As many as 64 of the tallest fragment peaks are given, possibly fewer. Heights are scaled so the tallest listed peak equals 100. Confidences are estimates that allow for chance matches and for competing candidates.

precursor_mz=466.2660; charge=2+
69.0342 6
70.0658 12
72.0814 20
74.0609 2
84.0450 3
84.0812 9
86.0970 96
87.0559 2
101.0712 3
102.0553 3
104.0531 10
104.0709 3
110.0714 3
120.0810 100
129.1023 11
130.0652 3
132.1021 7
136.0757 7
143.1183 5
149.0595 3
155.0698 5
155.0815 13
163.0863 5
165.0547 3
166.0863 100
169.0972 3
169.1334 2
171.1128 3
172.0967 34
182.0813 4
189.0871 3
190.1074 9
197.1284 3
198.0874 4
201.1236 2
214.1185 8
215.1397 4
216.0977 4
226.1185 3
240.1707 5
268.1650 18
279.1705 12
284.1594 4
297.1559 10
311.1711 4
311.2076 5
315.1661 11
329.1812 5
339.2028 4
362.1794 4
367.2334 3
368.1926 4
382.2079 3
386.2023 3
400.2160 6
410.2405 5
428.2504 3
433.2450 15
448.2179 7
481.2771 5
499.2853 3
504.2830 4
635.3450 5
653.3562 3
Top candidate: VNTIAPGLF
Estimated confidence: secure, 99%
Modified residues: none; Calculated mass: 930.5175 Da; Precursor mass error: -0.0 ppm; Intensity explained: 74%; Source protein: 3-hydroxyacyl-CoA dehydrogenase type-2 (NEMVEDRAFT_v1g163220, A7RVM2); Residues: 191-199; Neutral mass: 930.517 Da
Labelled peaks:
69.0342 6 n/a
70.0658 12 Imm-P
72.0814 20 Imm-V
74.0609 2 Imm-T
84.0450 3 n/a
84.0812 9 n/a
86.0970 96 Imm-L/I
87.0559 2 Imm-N
101.0712 3 n/a
102.0553 3 n/a
104.0531 10 n/a
104.0709 3 n/a
110.0714 3 n/a
120.0810 100 Imm-F
129.1023 11 n/a
130.0652 3 n/a
132.1021 7 n/a
136.0757 7 n/a
143.1183 5 int GL-CO
149.0595 3 n/a
155.0698 5 n/a
155.0815 13 int PG
163.0863 5 n/a
165.0547 3 n/a
166.0863 100 y1
169.0972 3 int AP
169.1334 2 n/a
171.1128 3 int GL
172.0967 34 n/a
182.0813 4 n/a
189.0871 3 n/a
190.1074 9 n/a
197.1284 3 int TI-H2O
198.0874 4 int NT-H2O
201.1236 2 n/a
214.1185 8 b2
215.1397 4 int TI
216.0977 4 int NT
226.1185 3 int APG
240.1707 5 n/a
268.1650 18 int PGL
279.1705 12 y2
284.1594 4 n/a
297.1559 10 b3-H2O
311.1711 4 int NTI-H2O
311.2076 5 n/a
315.1661 11 b3
329.1812 5 int NTI
339.2028 4 int IAPG
362.1794 4 n/a
367.2334 3 n/a
368.1926 4 n/a
382.2079 3 n/a
386.2023 3 n/a
400.2160 6 int NTIA
410.2405 5 b4-H2O
428.2504 3 b4
433.2450 15 y4
448.2179 7 n/a
481.2771 5 b5-H2O
499.2853 3 b5
504.2830 4 y5
635.3450 5 b7-H2O
653.3562 3 b7

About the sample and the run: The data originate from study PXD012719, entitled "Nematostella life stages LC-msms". The analysed material came from Nematostella vectensis. Protease for the digest: trypsin. Tandem mass spectra were obtained on Q Exactive. These are deconvoluted peaks, so an ion of higher charge, the precursor included, can appear at its 1+ m/z.